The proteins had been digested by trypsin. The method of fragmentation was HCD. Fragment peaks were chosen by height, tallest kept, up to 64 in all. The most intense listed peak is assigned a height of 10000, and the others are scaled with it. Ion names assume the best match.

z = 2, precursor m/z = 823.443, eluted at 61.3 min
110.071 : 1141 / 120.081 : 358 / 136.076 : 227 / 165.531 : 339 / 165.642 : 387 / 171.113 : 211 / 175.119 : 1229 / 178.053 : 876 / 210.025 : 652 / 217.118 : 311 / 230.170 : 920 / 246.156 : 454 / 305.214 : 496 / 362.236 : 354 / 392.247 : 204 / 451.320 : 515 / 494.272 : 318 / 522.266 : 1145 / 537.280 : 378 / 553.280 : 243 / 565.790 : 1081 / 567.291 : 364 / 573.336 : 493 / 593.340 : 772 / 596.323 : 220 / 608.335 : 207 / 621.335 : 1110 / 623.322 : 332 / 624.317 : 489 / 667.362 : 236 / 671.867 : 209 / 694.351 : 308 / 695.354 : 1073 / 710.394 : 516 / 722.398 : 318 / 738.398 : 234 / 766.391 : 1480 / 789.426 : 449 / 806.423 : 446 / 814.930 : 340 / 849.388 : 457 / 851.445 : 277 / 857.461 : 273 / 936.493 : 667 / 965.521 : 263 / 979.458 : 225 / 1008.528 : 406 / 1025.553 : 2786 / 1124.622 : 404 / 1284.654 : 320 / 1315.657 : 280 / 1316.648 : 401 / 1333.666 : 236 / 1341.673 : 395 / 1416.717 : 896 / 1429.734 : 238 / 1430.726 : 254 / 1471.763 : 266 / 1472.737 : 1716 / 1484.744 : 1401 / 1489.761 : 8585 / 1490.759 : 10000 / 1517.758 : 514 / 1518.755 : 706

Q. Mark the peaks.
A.
175.119 y1 +R
573.336 y5
710.394 y6 +H
857.461 y7 +F
1025.553 y9 +PA
1124.622 y10 +V
1284.654 y11 +C(cam)
362.236 b1 +(tmtpro)-G
522.266 b2 +C(cam)
621.335 b3 +V
789.426 b5 +PA
936.493 b6 +F
537.280 b7++ +H
565.790 b8++ +G
671.867 b10++ +IV
1471.763 b11 +E
1008.528 y9-NH3
494.272 a2
593.340 a3
814.930 parent-NH3++
110.071 imm H
120.081 imm F
305.214 intact tag

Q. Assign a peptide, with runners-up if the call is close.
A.
- (tmtpro)-GC(cam)VPAFHGIVER: high

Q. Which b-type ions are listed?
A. b1, b2, b3, b5, b6, b7, b8, b10 and b11.